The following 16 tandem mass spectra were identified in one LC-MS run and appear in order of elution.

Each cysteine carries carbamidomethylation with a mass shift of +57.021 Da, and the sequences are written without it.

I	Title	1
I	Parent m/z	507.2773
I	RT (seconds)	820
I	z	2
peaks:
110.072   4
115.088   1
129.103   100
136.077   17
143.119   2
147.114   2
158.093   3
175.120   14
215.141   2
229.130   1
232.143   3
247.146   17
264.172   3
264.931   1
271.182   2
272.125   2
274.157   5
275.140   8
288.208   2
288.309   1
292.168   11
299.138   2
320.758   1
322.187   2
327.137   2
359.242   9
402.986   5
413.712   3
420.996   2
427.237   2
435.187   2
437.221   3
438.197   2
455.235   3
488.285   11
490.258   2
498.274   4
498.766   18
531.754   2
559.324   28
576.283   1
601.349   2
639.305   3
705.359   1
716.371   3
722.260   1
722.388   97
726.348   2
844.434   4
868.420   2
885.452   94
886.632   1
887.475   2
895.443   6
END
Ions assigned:
* 175.12 = y_1 +R
* 288.21 = y_2 +I
* 359.24 = y_3 +A
* 488.29 = y_4 +E
* 559.32 = y_5 +A
* 722.39 = y_6 +Y
* 885.45 = y_7 +Y
* 292.17 = b_2 +KY
* 455.24 = b_3 +Y
* 726.35 = b_6 +AEA
* 158.09 = y_1-17
* 271.18 = y_2-17
* 705.36 = y_6-17
* 868.42 = y_7-17
* 274.16 = b_2-18
* 275.14 = b_2-17
* 437.22 = b_3-18
* 264.17 = a_2
* 427.24 = a_3
* 498.27 = p-18(2+)
* 498.77 = p-17(2+)
* 272.13 = int AEA
* 299.14 = int YY-28
* 327.14 = int YY
* 435.19 = int YAEA
* 136.08 = imm. Y
Leading candidate: KYYAEAIR [0.99]
Error: +5.8 ppm
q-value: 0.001

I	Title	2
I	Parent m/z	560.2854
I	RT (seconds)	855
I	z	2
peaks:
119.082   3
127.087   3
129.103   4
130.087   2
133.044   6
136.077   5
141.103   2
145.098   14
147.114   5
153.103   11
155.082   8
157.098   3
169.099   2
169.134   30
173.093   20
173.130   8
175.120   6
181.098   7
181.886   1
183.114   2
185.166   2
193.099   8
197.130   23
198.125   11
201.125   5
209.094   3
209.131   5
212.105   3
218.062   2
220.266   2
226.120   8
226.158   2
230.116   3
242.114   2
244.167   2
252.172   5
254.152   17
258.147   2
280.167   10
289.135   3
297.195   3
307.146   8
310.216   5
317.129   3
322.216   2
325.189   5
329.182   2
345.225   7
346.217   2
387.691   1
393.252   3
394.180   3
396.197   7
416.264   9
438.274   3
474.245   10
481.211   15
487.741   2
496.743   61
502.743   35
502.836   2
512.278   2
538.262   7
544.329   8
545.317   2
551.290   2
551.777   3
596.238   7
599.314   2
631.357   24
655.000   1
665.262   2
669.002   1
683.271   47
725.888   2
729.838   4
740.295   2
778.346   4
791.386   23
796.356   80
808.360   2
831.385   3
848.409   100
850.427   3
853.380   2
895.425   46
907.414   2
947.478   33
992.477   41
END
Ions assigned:
* 175.12 = y_1 +R
* 345.23 = y_3 +GL
* 416.26 = y_4 +A
* 544.33 = y_5 +Q
* 631.36 = y_6 +S
* 791.39 = y_7 +C
* 396.20 = y_7(2+)
* 848.41 = y_8 +G
* 947.48 = y_9 +V
* 474.25 = y_9(2+)
* 173.09 = b_2 +AT
* 329.18 = b_4 +VG
* 387.69 = y_7-17(2+)
* 831.39 = y_8-17
* 155.08 = b_2-18
* 254.15 = b_3-18
* 145.10 = a_2
* 244.17 = a_3
* 551.78 = p-17(2+)
* 258.15 = int TVG
* 317.13 = int VGC
* 133.04 = imm. C(cam)
Leading candidate: ATVGCSQAGLR [0.99]
Error: +5.4 ppm
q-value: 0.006

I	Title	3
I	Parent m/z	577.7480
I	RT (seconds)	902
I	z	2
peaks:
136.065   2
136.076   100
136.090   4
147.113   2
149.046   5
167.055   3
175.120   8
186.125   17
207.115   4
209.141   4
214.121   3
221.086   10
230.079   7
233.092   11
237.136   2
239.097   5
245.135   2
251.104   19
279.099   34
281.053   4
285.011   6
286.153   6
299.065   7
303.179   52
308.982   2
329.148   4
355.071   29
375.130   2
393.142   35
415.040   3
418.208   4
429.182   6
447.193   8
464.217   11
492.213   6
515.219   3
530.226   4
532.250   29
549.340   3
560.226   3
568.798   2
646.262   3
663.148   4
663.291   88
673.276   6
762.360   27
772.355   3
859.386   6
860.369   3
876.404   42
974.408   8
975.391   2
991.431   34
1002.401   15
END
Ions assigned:
* 175.12 = y_1 +R
* 303.18 = y_2 +Q
* 418.21 = y_3 +D
* 532.25 = y_4 +N
* 663.29 = y_5 +M
* 762.36 = y_6 +V
* 876.40 = y_7 +N
* 991.43 = y_8 +D
* 279.10 = b_2 +YD
* 393.14 = b_3 +N
* 492.21 = b_4 +V
* 286.15 = y_2-17
* 515.22 = y_4-17
* 646.26 = y_5-17
* 974.41 = y_8-17
* 375.13 = b_3-18
* 251.10 = a_2
* 464.22 = a_4
* 186.13 = int NV-28
* 214.12 = int NV
* 230.08 = int DN
* 329.15 = int DNV
* 136.08 = imm. Y
Leading candidate: YDNVMNDQR [0.90]
Error: -0.7 ppm
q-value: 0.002

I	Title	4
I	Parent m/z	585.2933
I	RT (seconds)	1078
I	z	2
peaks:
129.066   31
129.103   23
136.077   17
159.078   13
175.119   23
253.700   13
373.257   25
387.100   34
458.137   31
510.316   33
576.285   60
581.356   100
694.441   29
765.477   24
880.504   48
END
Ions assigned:
* 175.12 = y_1 +R
* 373.26 = y_3 +VV
* 510.32 = y_4 +H
* 581.36 = y_5 +A
* 694.44 = y_6 +I
* 765.48 = y_7 +A
* 880.50 = y_8 +D
* 387.10 = b_3-18
* 458.14 = b_4-18
* 576.29 = p-18(2+)
Leading candidate: ECDAIAHVVR [0.99]
Error: +5.3 ppm
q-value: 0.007

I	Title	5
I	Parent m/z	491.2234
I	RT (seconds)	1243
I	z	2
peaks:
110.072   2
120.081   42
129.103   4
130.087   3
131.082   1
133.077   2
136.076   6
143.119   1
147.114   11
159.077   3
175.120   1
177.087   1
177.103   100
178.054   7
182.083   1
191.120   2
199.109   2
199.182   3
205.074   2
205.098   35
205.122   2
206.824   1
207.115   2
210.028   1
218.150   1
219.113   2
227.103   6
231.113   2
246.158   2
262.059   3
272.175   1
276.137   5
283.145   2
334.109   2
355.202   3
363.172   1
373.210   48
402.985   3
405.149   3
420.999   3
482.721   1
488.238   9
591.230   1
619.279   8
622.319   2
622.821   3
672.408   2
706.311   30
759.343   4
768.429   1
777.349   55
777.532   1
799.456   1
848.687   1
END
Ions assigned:
* 147.11 = y_1 +K
* 373.21 = y_3 +PE
* 488.24 = y_4 +D
* 619.28 = y_5 +M
* 706.31 = y_6 +S
* 777.35 = y_7 +A
* 205.10 = b_2 +GF
* 276.14 = b_3 +A
* 363.17 = b_4 +S
* 129.10 = y_1-18
* 130.09 = y_1-17
* 355.20 = y_3-18
* 759.34 = y_7-18
* 591.23 = b_6-18
* 177.10 = a_2
* 131.08 = int AS-28
* 159.08 = int AS
* 191.12 = int FA-28
* 199.11 = int PE-28
* 219.11 = int FA
* 227.10 = int PE
* 334.11 = int SMD
* 405.15 = int ASMD
* 120.08 = imm. F
Leading candidate: GFASMDPEK [0.99]
Error: +5.0 ppm
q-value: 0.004

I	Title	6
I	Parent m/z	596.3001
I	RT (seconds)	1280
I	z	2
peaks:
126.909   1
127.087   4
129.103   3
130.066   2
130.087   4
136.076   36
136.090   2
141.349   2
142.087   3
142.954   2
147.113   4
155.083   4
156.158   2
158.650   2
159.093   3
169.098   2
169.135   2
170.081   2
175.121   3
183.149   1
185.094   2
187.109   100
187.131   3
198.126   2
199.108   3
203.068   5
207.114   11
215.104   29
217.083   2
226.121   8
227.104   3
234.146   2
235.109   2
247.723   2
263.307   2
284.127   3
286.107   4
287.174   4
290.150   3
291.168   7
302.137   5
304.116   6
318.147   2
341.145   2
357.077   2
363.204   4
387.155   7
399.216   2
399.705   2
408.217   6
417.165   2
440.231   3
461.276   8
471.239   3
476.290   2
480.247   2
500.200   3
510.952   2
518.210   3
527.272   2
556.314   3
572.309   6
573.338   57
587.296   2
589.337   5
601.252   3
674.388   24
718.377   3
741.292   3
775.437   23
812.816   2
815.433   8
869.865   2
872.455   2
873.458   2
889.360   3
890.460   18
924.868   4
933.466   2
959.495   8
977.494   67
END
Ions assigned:
* 175.12 = y_1 +R
* 363.20 = y_3 +TS
* 476.29 = y_4 +I
* 573.34 = y_5 +P
* 287.17 = y_5(2+)
* 674.39 = y_6 +T
* 775.44 = y_7 +T
* 890.46 = y_8 +D
* 977.49 = y_9 +S
* 215.10 = b_2 +DV
* 302.14 = b_3 +S
* 417.17 = b_4 +D
* 518.21 = b_5 +T
* 556.31 = y_5-17
* 872.46 = y_8-18
* 959.50 = y_9-18
* 480.25 = y_9-18(2+)
* 284.13 = b_3-18
* 500.20 = b_5-18
* 601.25 = b_6-18
* 187.11 = a_2
* 587.30 = p-18(2+)
* 199.11 = int TP
* 203.07 = int SD
* 217.08 = int DT
* 286.11 = int SDT-18
* 304.12 = int SDT
* 873.46 = y_8-18 iso1
Leading candidate: DVSDTTPITSR [0.99]
Error: +6.5 ppm
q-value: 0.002

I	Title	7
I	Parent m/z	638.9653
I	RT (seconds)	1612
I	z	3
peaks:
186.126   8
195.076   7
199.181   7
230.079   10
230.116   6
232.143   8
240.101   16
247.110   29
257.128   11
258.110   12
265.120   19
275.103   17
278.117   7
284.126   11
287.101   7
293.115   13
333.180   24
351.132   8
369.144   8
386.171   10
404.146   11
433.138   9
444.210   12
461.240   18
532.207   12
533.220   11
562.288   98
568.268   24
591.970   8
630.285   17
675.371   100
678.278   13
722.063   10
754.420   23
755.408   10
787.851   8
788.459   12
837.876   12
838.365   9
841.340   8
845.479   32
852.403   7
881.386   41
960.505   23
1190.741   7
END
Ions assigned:
* 333.18 = y_3 +GEK
* 461.24 = y_4 +Q
* 562.29 = y_5 +T
* 675.37 = y_6 +I
* 788.46 = y_7 +L
* 845.48 = y_8 +G
* 960.51 = y_9 +D
* 293.12 = b_2 +EY
* 678.28 = b_5 +EQQ
* 841.34 = b_6 +Y
* 444.21 = y_4-17
* 275.10 = b_2-18
* 404.15 = b_3-18
* 532.21 = b_4-18
* 265.12 = a_2
* 230.08 = int ND
* 230.12 = int TQ
* 240.10 = int EQ-18
* 257.13 = int QQ
* 258.11 = int EQ
* 278.12 = int YN
* 287.10 = int NDG
* 386.17 = int EQQ
Leading candidate: EYEQQYNDGLITQGEK [0.99]
Error: +5.1 ppm
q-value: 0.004

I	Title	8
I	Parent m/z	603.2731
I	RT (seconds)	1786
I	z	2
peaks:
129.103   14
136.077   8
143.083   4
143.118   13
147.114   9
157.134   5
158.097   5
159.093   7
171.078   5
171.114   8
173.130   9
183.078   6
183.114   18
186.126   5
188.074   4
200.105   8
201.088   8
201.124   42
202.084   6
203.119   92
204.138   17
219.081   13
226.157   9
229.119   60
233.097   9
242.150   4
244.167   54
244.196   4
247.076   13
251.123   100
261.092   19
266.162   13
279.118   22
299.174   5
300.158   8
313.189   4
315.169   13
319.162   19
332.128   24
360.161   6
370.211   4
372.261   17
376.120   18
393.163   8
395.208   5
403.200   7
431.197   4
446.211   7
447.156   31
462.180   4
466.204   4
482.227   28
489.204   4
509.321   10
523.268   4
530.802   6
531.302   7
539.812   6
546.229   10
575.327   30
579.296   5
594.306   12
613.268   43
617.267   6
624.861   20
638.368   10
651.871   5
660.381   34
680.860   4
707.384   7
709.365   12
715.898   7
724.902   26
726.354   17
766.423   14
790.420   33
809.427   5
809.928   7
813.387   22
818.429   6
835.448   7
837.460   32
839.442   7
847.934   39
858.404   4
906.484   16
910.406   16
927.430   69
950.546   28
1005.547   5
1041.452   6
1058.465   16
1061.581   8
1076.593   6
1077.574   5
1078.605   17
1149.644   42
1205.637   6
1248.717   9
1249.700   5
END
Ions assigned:
* 147.11 = y_1 +K
* 204.14 = y_2 +G
* 319.16 = y_3 +D
* 482.23 = y_4 +Y
* 613.27 = y_5 +M
* 726.35 = y_6 +I
* 813.39 = y_7 +S
* 927.43 = y_8 +N
* 1058.47 = y_9 +M
* 279.12 = b_2 +FM
* 393.16 = b_3 +N
* 129.10 = y_1-18
* 186.13 = y_2-18
* 910.41 = y_8-17
* 1041.45 = y_9-17
* 462.18 = b_4-18
* 251.12 = a_2
* 315.17 = int NSI
* 446.21 = int MNSI
* 136.08 = imm. Y
Leading candidate: FMNSIMYDGK [0.99]
Error: +5.0 ppm
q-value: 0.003

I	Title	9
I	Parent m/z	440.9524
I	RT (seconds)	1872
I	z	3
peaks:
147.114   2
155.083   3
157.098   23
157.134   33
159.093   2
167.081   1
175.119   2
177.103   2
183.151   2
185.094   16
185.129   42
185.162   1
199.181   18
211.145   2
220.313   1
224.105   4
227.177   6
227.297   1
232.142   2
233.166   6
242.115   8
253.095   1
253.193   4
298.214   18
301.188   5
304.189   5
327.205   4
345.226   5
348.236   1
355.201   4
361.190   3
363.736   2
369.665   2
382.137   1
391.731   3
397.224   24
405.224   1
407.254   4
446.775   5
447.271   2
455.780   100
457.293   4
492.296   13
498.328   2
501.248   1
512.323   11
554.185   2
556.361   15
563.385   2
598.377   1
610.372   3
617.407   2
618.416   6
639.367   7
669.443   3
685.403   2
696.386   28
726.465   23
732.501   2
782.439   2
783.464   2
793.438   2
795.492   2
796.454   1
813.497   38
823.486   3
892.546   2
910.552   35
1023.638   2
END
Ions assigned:
* 147.11 = y_1 +K
* 301.19 = y_3 +PG
* 457.29 = y_4 +R
* 556.36 = y_5 +V
* 669.44 = y_6 +I
* 726.47 = y_7 +G
* 363.74 = y_7(2+)
* 813.50 = y_8 +S
* 407.25 = y_8(2+)
* 910.55 = y_9 +P
* 455.78 = y_9(2+)
* 1023.64 = y_10 +L
* 512.32 = y_10(2+)
* 185.13 = b_2 +LA
* 298.21 = b_3 +L
* 795.49 = y_8-18
* 892.55 = y_9-18
* 446.78 = y_9-18(2+)
* 447.27 = y_9-17(2+)
* 157.13 = a_2
* 155.08 = int PG
* 157.10 = int PS-28
* 167.08 = int PS-18
* 183.15 = int LP-28
* 185.09 = int PS
* 199.18 = int LL-28
* 211.15 = int LP
* 224.11 = int PSG-18
* 227.18 = int LL
* 242.12 = int PSG
* 355.20 = int LPSG
* 610.37 = int PSGIVR
Leading candidate: LALLPSGIVRPGK [0.99]
Error: +4.9 ppm
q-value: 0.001

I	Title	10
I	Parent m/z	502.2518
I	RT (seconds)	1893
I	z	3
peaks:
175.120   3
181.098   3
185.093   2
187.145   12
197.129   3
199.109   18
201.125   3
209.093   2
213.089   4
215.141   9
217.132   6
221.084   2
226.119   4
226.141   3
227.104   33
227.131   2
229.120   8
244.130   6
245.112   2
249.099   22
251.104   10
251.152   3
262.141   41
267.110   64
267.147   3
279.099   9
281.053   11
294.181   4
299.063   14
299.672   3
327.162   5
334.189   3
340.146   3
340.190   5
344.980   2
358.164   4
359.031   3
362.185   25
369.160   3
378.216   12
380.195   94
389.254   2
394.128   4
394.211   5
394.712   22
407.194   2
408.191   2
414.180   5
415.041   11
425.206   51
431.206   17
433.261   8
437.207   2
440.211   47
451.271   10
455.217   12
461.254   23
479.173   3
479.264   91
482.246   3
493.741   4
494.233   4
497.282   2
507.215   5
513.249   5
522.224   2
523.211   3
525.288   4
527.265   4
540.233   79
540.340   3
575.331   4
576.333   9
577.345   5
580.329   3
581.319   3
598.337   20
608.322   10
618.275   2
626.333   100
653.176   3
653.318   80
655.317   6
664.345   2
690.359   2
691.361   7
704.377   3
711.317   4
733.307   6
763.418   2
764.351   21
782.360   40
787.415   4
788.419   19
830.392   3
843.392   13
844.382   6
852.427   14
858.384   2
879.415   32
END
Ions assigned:
* 262.14 = y_2 +DK
* 425.21 = y_3 +Y
* 540.23 = y_4 +D
* 653.32 = y_5 +I
* 327.16 = y_5(2+)
* 782.36 = y_6 +E
* 879.42 = y_7 +P
* 440.21 = y_7(2+)
* 267.11 = b_2 +EH
* 380.20 = b_3 +I
* 479.26 = b_4 +V
* 626.33 = b_5 +F
* 852.43 = b_7 +PE
* 244.13 = y_2-18
* 245.11 = y_2-17
* 407.19 = y_3-18
* 522.22 = y_4-18
* 523.21 = y_4-17
* 764.35 = y_6-18
* 431.21 = y_7-18(2+)
* 249.10 = b_2-18
* 362.19 = b_3-18
* 461.25 = b_4-18
* 608.32 = b_5-18
* 451.27 = a_4
* 598.34 = a_5
* 199.11 = int PE-28
* 201.13 = int ID-28
* 209.09 = int PE-18
* 227.10 = int PE
* 229.12 = int ID
* 251.10 = int DY-28
* 251.15 = int HI
* 279.10 = int DY
* 340.19 = int PEI
* 358.16 = int EID
* 394.13 = int DYD
* 455.22 = int PEID
* 507.22 = int IDYD
* 733.31 = int PEIDYD
Leading candidate: EHIVFPEIDYDK [0.99]
Error: +6.0 ppm
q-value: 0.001

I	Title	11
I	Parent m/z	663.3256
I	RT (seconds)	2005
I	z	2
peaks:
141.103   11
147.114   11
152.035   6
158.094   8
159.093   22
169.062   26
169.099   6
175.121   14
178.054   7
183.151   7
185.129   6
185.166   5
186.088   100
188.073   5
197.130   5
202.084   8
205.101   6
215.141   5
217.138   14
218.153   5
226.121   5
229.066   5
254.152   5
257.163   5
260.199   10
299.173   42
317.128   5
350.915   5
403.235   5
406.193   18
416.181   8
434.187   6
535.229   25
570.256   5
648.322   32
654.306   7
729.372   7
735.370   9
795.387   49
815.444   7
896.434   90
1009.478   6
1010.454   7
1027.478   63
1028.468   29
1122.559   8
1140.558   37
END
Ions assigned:
* 175.12 = y_1 +R
* 406.19 = y_3 +AC
* 535.23 = y_4 +E
* 648.32 = y_5 +L
* 795.39 = y_6 +F
* 896.43 = y_7 +T
* 1027.48 = y_8 +M
* 1140.56 = y_9 +L
* 186.09 = b_2 +GQ
* 299.17 = b_3 +L
* 1009.48 = y_8-18
* 1010.45 = y_8-17
* 1122.56 = y_9-18
* 169.06 = b_2-17
* 158.09 = a_2
Leading candidate: GQLMTFLEACR [0.99]
Error: +7.4 ppm
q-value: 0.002

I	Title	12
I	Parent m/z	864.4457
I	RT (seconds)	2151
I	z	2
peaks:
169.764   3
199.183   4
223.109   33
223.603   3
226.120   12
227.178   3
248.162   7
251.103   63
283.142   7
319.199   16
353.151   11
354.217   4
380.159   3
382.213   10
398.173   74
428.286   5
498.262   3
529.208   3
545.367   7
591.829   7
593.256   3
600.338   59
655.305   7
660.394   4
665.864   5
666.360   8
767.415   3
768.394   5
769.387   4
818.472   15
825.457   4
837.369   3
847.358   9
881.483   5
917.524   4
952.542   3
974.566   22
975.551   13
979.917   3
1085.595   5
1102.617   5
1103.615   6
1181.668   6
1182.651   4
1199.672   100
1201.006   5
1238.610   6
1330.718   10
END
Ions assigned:
* 248.16 = y_2 +TK
* 319.20 = y_3 +A
* 545.37 = y_5 +LI
* 660.39 = y_6 +D
* 818.47 = y_8 +SA
* 917.52 = y_9 +V
* 974.57 = y_10 +G
* 1102.62 = y_11 +Q
* 1199.67 = y_12 +P
* 600.34 = y_12(2+)
* 1330.72 = y_13 +M
* 665.86 = y_13(2+)
* 251.10 = b_2 +SY
* 398.17 = b_3 +F
* 529.21 = b_4 +M
* 1085.60 = y_11-17
* 1181.67 = y_12-18
* 1182.65 = y_12-17
* 591.83 = y_12-17(2+)
* 380.16 = b_3-18
* 223.11 = a_2
* 199.18 = int LI-28
* 226.12 = int PQ
* 227.18 = int LI
* 283.14 = int PQG
* 382.21 = int PQGV
* 666.36 = y_13(2+) iso1
* 1103.62 = y_11 iso1
Leading candidate: SYFMPQGVSADLIATK [0.99]
Error: +9.7 ppm
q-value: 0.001

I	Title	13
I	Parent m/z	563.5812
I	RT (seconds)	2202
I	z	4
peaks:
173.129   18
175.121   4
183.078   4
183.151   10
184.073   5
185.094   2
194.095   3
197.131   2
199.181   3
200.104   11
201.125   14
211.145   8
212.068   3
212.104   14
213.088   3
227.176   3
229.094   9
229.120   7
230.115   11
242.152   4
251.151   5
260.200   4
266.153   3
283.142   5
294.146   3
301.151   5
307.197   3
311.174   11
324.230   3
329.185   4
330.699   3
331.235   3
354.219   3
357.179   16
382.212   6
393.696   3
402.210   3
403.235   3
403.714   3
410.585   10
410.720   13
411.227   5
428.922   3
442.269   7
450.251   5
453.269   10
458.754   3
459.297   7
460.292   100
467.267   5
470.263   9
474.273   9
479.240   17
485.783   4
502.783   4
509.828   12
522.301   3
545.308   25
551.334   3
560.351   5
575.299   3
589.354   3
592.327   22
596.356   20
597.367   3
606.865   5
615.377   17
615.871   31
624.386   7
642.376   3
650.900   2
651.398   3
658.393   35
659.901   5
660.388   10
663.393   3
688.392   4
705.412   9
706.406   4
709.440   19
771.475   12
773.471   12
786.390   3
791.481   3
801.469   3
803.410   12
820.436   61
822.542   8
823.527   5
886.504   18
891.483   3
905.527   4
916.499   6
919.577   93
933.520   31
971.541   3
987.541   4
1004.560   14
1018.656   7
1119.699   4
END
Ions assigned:
* 260.20 = y_2 +LK
* 331.24 = y_3 +A
* 459.30 = y_4 +Q
* 596.36 = y_5 +H
* 709.44 = y_6 +L
* 919.58 = y_8 +PL
* 460.29 = y_8(2+)
* 307.20 = y_8(3+)
* 1018.66 = y_9 +V
* 509.83 = y_9(2+)
* 1119.70 = y_10 +T
* 560.35 = y_10(2+)
* 624.39 = y_11(2+) +Q
* 659.90 = y_12(2+) +A
* 229.09 = b_2 +NN
* 479.24 = b_4 +IH
* 592.33 = b_5 +I
* 705.41 = b_6 +I
* 820.44 = b_7 +D
* 410.72 = b_7(2+)
* 933.52 = b_8 +L
* 467.27 = b_8(2+)
* 1004.56 = b_9 +A
* 502.78 = b_9(2+)
* 442.27 = y_4-17
* 615.38 = y_11-18(2+)
* 615.87 = y_11-17(2+)
* 650.90 = y_12-18(2+)
* 212.07 = b_2-17
* 575.30 = b_5-17
* 688.39 = b_6-17
* 803.41 = b_7-17
* 402.21 = b_7-17(2+)
* 916.50 = b_8-17
* 458.75 = b_8-17(2+)
* 987.54 = b_9-17
* 905.53 = a_8
* 173.13 = int TV-28
* 183.15 = int PL-28
* 197.13 = int VP
* 199.18 = int II-28
* 200.10 = int AQ
* 201.13 = int TV
* 211.15 = int PL
* 212.10 = int QT-18
* 227.18 = int II
* 229.12 = int ID
* 230.12 = int QT
* 251.15 = int IH
* 283.14 = int AQT-18
* 301.15 = int AQT
* 311.17 = int QTV-18
* 324.23 = int PLL
* 329.19 = int QTV
* 450.25 = int LHQA
* 589.35 = int PLLHQ
* 660.39 = int PLLHQA
* 651.40 = y_12-18(2+) iso1
Leading candidate: NNIHIIDLAQTVPLLHQALK [0.99]
Error: +4.8 ppm
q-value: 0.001

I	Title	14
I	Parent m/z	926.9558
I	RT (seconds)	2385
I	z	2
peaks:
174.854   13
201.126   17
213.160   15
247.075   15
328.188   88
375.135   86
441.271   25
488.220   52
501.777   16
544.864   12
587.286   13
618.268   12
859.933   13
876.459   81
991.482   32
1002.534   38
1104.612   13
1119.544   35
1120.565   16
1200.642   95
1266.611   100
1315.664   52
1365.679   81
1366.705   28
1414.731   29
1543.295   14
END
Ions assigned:
* 876.46 = y_8
* 991.48 = y_9 +D
* 1119.54 = y_10 +Q
* 1266.61 = y_11 +F
* 1365.68 = y_12 +V
* 247.08 = b_2 +DM
* 375.14 = b_3 +Q
* 488.22 = b_4 +I
* 587.29 = b_5 +V
* 201.13 = int SL
* 213.16 = int IV
Leading candidate: DMQIVFQDPYGSLSPR [0.90]
Error: +7.8 ppm
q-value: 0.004

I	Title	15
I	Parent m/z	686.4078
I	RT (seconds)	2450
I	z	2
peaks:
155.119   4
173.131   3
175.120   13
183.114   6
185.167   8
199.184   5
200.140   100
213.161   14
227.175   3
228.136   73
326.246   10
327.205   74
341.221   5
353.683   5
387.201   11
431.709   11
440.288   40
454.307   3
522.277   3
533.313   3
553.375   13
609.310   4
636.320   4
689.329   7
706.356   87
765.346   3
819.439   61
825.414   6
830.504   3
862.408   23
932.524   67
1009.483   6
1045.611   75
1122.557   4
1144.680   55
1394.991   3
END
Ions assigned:
* 175.12 = y_1 +R
* 522.28 = y_4 +FAE
* 609.31 = y_5 +S
* 706.36 = y_6 +P
* 353.68 = y_6(2+)
* 819.44 = y_7 +I
* 932.52 = y_8 +I
* 1045.61 = y_9 +L
* 1144.68 = y_10 +V
* 228.14 = b_2 +NI
* 327.21 = b_3 +V
* 440.29 = b_4 +L
* 553.38 = b_5 +I
* 689.33 = y_6-17
* 200.14 = a_2
* 185.17 = int IV-28
* 199.18 = int LI-28
* 213.16 = int IV
* 227.18 = int LI
* 326.25 = int IVL
Leading candidate: NIVLIIPSFAER [0.99]
Error: +6.5 ppm
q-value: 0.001

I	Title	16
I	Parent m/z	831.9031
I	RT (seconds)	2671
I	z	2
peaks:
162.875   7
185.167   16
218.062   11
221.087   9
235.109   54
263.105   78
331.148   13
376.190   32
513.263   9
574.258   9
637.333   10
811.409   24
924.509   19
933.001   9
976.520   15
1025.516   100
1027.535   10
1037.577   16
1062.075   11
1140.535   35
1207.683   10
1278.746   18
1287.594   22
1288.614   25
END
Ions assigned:
* 637.33 = y_5
* 1025.52 = y_8 +PYQ
* 513.26 = y_8(2+)
* 1140.54 = y_9 +D
* 1287.59 = y_10 +F
* 263.11 = b_2 +DF
* 376.19 = b_3 +L
* 1288.61 = b_10
* 235.11 = a_2
Leading candidate: DFLFDPYQVYEAR [0.90]
Error: +11.5 ppm
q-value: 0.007

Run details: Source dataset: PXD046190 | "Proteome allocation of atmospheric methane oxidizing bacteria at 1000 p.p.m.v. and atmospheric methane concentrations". The study covers Methylocystis rosea SV97 and Methylocapsa palsarum. Conditions of this sample: strain: MG08; material: cells from filter culture. Proteolytic enzyme: trypsin. Instrument and fragmentation method: Orbitrap Exploris 480, HCD.